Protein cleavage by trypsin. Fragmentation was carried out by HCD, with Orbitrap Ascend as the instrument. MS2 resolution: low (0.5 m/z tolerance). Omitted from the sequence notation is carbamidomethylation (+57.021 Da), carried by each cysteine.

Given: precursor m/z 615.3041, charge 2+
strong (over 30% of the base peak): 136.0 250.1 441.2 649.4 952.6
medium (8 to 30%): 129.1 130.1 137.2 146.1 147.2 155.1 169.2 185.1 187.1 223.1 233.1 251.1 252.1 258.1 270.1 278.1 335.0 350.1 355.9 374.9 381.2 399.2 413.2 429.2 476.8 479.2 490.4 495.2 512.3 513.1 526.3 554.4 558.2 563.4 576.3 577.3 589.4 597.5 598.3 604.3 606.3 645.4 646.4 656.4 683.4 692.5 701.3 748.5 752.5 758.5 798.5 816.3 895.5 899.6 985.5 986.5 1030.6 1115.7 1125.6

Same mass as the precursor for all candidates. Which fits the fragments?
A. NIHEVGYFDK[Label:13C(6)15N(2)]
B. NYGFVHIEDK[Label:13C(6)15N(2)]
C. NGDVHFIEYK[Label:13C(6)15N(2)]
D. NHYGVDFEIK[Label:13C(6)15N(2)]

B, sequence NYGFVHIEDK[Label:13C(6)15N(2)].

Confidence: secure, 99%
Interpreted peaks: 952.6: y8, 250.1: a2, 136.0: imm. Y, 649.4: y5, 748.5: y6, 278.1: b2, 512.3: y4, 606.3: p-18(2+), 374.9: y6(2+), 335.0: b3, 155.1: y1, 476.8: y8(2+), 270.1: y2, 895.5: y7, 399.2: y3, 381.2: y3-18, 1115.7: y9, 701.3: b6-17, 513.1: y4 13C